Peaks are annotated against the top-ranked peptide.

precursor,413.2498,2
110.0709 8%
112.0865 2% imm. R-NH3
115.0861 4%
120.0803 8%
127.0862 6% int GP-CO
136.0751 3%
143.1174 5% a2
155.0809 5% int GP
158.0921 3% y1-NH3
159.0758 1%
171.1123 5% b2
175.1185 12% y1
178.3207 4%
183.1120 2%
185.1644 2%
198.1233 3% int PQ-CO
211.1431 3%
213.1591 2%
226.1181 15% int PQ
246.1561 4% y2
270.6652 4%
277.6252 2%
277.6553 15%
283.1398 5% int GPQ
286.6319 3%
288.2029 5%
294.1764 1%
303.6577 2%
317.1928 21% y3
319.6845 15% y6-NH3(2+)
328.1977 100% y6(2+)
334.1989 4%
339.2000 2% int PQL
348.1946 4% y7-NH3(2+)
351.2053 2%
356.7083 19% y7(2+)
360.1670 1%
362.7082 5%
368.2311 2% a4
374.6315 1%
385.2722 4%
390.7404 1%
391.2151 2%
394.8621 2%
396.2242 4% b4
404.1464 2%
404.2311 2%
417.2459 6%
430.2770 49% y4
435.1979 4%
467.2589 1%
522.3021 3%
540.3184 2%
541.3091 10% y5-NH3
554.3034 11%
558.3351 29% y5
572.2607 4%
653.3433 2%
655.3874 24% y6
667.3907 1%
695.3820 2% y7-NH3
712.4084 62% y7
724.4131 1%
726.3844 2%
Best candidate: IGPQLAAR
ID confidence: 99%
Other possibilities: none in contention
Modifications: none | Mass error: -2.2 ppm | Intensity explained: 75%

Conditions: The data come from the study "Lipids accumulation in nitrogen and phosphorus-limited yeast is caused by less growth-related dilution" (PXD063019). The study covers Yarrowia lipolytica and Rhodotorula toruloides. The sample: strain: IFO0880; material: cells; method: label-free data-dependent acquisition, Orbitrap Fusion Lumos. Protease for the digest: trypsin. For these spectra the fragmentation method was HCD.